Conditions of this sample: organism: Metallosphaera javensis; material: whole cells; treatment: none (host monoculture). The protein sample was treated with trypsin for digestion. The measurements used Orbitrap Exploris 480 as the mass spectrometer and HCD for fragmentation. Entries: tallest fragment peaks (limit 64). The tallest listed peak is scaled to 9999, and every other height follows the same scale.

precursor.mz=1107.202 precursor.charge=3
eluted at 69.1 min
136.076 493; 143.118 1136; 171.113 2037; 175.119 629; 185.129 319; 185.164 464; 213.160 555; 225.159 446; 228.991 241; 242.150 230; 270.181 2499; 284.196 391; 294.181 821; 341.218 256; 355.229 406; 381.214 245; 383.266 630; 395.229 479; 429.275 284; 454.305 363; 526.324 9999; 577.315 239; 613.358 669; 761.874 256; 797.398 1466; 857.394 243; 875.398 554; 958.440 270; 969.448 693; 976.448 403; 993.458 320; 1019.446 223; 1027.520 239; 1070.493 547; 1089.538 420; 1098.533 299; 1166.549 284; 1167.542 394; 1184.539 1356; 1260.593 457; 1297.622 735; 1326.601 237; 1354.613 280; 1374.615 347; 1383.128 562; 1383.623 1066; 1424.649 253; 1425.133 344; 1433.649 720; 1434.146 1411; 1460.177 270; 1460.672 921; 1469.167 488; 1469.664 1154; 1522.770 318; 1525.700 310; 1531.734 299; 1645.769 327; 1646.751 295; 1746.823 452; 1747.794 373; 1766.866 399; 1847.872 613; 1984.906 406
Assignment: AVVLATGGMGMLYAHTTNAYINTGDGYSMALR
Match confidence: 99%
Chemical formula: C144H227N39O45S3 | Backbone bonds with an ion: 21 of 31 | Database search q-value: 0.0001 | Residues the ladder does not order: A1-V2, G8-M9, G10-M11, L12-A14, G24-D25, G26-Y27, S28-L31
Labelled peaks:
* 270.18 = b3
* 171.11 = b2
* 797.40 = y7
* 1434.15 = y27 2+ iso1
* 1184.54 = y11
* 1469.66 = y28 2+ iso1
* 143.12 = a2
* 1383.62 = y26 2+ iso1
* 1460.67 = y13
* 1297.62 = y12
* 1433.65 = y27 2+
* 969.45 = y9
* 383.27 = b4
* 175.12 = y1
* 1847.87 = y17
* 1383.13 = y26 2+
* 213.16 = internal VL
* 1070.49 = y10
* 136.08 = imm. Y
* 1469.17 = y28 2+
* 185.16 = internal VL-CO
* 1260.59 = y23 2+
* 1746.82 = y16
* 1984.91 = y18
* 284.20 = internal VLA
* 454.31 = b5
* 1374.62 = y26-NH3 2+
* 1425.13 = y27-NH3 2+
* 1645.77 = y15
* 185.13 = internal LA
* 1525.70 = y29 2+
* 1531.73 = y14
* 1166.55 = y21 2+
* 1354.61 = y25 2+
* 1460.18 = y28-H2O 2+
* 1424.65 = y27-H2O 2+
* 577.32 = y5